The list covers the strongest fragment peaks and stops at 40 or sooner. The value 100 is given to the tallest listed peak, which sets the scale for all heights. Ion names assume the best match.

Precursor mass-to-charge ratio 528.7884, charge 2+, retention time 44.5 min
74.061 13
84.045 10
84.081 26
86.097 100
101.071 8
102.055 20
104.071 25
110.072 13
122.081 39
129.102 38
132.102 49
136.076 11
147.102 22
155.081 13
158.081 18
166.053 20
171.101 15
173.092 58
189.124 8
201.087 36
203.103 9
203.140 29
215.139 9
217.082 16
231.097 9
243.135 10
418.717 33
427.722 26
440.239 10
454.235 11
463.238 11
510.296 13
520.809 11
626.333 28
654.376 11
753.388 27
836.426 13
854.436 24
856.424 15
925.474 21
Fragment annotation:
  132.102 y1
  203.140 y2
  243.135 b2
  753.388 b7
  854.436 b8
  427.722 b8^2
  925.474 b9
  463.238 b9^2
  836.426 b8-H2O
  418.717 b8-H2O^2
  454.235 b9-H2O^2
  215.139 a2
  155.081 PG internal
  173.092 TA internal
  203.103 ET-CO internal
  231.097 ET internal
  74.061 Imm-T
  84.045 Imm-E-H2O
  86.097 Imm-L/I
  102.055 Imm-E
Peptide: LERAPGETAL (0.90)
PTMs: none
Chemical formula: C45H77N13O16
Theoretical neutral mass: 1055.5611 Da
Precursor mass error: +1.1 ppm
Intensity explained: 56%
Bonds covered: 4 of 9
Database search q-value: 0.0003
Protein match: E3 ubiquitin-protein ligase HECTD1 (HECTD1, Q9ULT8)
Location: 1003-1012

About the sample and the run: Material from Homo sapiens was analysed. Conditions of this sample: strain: HMy2.C1R transfected with HLA-B*40:02; material: B lymphoblastoid cells; extract: HLA class I-bound peptides (W6/32 immunoaffinity, acid elution). The peptides were measured without protease digestion. Setup: Q Exactive, HCD.